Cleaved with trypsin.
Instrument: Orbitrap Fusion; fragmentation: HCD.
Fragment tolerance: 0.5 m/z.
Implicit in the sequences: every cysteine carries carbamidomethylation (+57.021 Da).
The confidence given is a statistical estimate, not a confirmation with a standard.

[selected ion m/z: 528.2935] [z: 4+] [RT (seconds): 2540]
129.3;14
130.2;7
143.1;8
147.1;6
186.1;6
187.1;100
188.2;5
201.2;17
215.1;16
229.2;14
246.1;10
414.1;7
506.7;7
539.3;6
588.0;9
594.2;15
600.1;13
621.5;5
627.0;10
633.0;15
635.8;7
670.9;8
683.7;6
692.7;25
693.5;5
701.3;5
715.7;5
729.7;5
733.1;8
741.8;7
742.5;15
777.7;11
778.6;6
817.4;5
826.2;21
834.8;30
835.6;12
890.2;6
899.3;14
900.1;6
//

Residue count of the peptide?
Its length is 20 residues.

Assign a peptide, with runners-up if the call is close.
1. TIVENAVNSKDHTTLVAAVK - 0.99

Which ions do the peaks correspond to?
y1	147.1
a2	187.1
b2	215.1
y2-NH3	229.2
y2	246.1
b5-H2O	539.3
y18^3	633.0
y13^2	692.7
y7	701.3
y14-H2O^2	733.1
y14^2	741.8
y15^2	777.7
y16^2	834.8
y17^2	899.3

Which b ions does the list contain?
b2.

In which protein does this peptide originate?
Fasciclin domain-containing protein (KEC54_20450, A0AAX3WFJ7), residues 46 to 65; number of other genes with the same peptide: 2.